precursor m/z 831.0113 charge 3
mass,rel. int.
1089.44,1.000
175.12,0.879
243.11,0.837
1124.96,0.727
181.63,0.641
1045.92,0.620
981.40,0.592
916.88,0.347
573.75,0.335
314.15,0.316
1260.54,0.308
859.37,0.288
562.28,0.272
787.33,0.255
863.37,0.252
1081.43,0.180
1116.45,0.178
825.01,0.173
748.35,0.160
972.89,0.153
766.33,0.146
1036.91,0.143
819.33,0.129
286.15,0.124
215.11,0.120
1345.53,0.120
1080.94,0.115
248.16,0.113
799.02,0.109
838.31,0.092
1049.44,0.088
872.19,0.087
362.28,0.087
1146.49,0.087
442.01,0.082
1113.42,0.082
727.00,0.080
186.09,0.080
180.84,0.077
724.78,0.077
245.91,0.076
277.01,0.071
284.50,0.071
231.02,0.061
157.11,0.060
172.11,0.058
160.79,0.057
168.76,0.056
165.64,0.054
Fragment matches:
| m/z | ion |
|---|---|
| 248.16 | y2 |
| 562.28 | y5 |
| 748.35 | y7 |
| 863.37 | y8 |
| 1049.44 | y10 |
| 1146.49 | y11 |
| 573.75 | y11^2 |
| 1260.54 | y13 |
| 766.33 | y15^2 |
| 859.37 | y17^2 |
| 916.88 | y18^2 |
| 981.40 | y19^2 |
| 1045.92 | y20^2 |
| 1089.44 | y21^2 |
| 1124.96 | y22^2 |
| 243.11 | b3 |
| 314.15 | b4 |
| 1116.45 | b11 |
| 1345.53 | b14 |
| 972.89 | y19-NH3^2 |
| 1036.91 | y20-H2O^2 |
| 1080.94 | y21-NH3^2 |
| 1113.42 | b23-H2O^2 |
| 215.11 | a3 |
| 286.15 | a4 |
| 825.01 | prec-H2O^3 |
| 186.09 | int GQ |
| 1081.43 | y21-NH3^2 13C |
First choice: GGQASEEDADRN(deam)GGPGEDADEGQTK
ID confidence: 0.98
Alternative assignments: none
Matched intensity: 72% | Cleavages seen: 15 of 24 | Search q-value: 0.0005 | Taxon: Cricetulus griseus | Order not fixed by the main ion series: G1-Q3, A9-D10, G16-E17, A19-D20, E21-Q23, T24-K25

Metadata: Biological source: Cricetulus griseus. A non-antibody-producing CHO-K1GS cell line was grown in shake flasks to compare the proteome of exponential and stationary growth phases. Cells were harvested at 96 h (exponential, n = 4 flasks) and at 168 h (stationary, n = 4 flasks) after seeding. The sample: strain: CHO-K1GS (non-antibody producing); material: cell pellet; medium: CD FortiCHO with 4 mM L-glutamine; treatment: cycloheximide before harvest; dose: 100 µg/ml for 5 min; time: 96 h (exponential phase). Digestion was done with trypsin. Fragmentation by HCD; spectra measured on Orbitrap Eclipse.